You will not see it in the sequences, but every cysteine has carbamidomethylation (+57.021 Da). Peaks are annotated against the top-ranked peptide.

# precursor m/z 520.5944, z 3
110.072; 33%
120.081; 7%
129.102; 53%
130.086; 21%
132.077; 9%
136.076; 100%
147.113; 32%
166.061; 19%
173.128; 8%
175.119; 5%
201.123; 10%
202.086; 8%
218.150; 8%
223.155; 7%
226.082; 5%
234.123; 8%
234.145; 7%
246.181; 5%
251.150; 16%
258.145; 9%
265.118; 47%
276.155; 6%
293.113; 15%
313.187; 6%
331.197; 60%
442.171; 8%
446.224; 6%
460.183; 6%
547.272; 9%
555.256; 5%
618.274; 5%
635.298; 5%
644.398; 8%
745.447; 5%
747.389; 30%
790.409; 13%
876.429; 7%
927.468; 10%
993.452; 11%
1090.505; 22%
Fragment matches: y1 (147.113) | y2 (276.155) | y8 (993.452) | y9 (1090.505) | y1-H2O (129.102) | y1-NH3 (130.086) | y2-H2O (258.145) | b2-NH3 (226.082) | b8-H2O (876.429) | imm(Y) (136.076)
Suggested sequence: NQVKPPDDNYIEK - fairly confident, 90%
Mods: none
Chemical formula: C68H106N18O24
Monoisotopic mass: 1558.7627 Da
Precursor mass error: -0.9 ppm
Intensity explained: 41%
Observed mass: 1558.761 Da

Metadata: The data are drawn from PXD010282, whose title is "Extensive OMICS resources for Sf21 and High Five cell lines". Species in the dataset: Spodoptera frugiperda and Trichoplusia ni. The sample: strain: Sf21; material: cells; extract: tryptic peptides, high pH reversed-phase prefractionated; method: MaxQuant Andromeda peak list, HCD FTMS. Digestion protease: trypsin. Multiply charged fragments may be listed at their singly charged m/z, since the data were charge-deconvoluted.